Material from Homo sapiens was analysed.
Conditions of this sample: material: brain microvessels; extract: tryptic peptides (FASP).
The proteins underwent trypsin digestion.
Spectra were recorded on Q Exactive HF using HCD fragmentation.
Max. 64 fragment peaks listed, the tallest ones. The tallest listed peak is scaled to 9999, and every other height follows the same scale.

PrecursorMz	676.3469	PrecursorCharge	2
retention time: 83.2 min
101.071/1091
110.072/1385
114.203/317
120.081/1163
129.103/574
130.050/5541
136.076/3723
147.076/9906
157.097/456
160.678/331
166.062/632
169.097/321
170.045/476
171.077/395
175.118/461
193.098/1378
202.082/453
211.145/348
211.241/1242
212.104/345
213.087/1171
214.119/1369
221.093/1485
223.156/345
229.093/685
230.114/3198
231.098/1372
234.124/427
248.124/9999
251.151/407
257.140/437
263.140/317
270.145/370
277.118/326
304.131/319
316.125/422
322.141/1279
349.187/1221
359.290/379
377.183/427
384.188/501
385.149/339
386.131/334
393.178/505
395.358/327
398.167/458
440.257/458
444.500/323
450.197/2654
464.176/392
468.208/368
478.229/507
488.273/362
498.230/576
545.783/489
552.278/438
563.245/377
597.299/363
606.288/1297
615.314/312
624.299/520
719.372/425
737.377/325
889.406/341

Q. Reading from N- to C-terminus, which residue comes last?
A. Q, glutamine.

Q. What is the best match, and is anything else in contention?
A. VNNSSLIGVGYTQ, probability 0.99

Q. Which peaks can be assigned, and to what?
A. 147.076 = y1, 248.124 = y2, 468.208 = y4, 624.299 = y6, 737.377 = y7, 214.119 = b2, 615.314 = b6, 130.050 = y1-17, 230.114 = y2-18, 231.098 = y2-17, 393.178 = y3-18, 450.197 = y4-18, 606.288 = y6-18, 719.372 = y7-18, 398.167 = b4-17, 597.299 = b6-18, 129.103 = internal GV-28, 157.097 = internal GV, 193.098 = internal GY-28, 202.082 = internal NS, 221.093 = internal GY, 229.093 = internal NN, 304.131 = internal GYT-18, 316.125 = internal NNS, 322.141 = internal GYT, 377.183 = internal GVGY, 101.071 = Imm-Q, 136.076 = Imm-Y

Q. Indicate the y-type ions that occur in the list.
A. y1, y2, y4, y6 and y7.